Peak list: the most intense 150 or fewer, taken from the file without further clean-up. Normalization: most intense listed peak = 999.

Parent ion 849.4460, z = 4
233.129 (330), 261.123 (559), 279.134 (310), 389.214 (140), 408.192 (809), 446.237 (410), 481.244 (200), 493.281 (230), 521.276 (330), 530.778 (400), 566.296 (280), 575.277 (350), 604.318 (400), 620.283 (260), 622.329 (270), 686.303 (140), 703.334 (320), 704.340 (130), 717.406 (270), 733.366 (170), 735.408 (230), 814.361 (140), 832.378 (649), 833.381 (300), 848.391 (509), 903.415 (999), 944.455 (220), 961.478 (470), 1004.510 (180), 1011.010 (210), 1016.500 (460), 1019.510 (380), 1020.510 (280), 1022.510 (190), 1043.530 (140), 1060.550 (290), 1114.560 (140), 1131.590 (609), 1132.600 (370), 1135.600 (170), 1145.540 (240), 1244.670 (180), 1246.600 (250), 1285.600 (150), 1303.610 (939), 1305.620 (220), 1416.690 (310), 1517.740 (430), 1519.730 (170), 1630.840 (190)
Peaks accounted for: 389.214 y3, 446.237 y4, 575.277 y5, 703.334 y6, 832.378 y7, 903.415 y8, 1016.500 y9, 1145.540 y10, 1246.600 y11, 1303.610 y12, 1416.690 y13, 1517.740 y14, 1630.840 y15, 1019.510 y18++, 620.283 b5, 733.366 b6, 961.478 b8, 1060.550 b9, 1131.590 b10, 1244.670 b11, 279.134 y5-H2O++, 686.303 y6-NH3, 814.361 y7-H2O, 1285.600 y12-H2O, 944.455 b8-NH3, 1043.530 b9-NH3, 1114.560 b10-NH3, 233.129 int PY-CO, 261.123 int PY, 408.192 int PYF, 521.276 int IPYF, 735.408 int PYFITL, 704.340 y6 isotope, 833.381 y7 isotope, 1132.600 b10 isotope
Match: NIMNFIDIVAIIPYFITLGTEIAEQEGNQK 99%
Modified residues: none | Calculated mass: 3393.7530 Da | Mass error: +0.5 ppm | Matched intensity: 76% | Bond coverage: 20 of 29 | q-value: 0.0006 | Organism: Mus musculus

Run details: The sample under study is from Mus musculus. Experimental condition: material: brain. Cleaved with trypsin. The spectra were recorded on Q Exactive.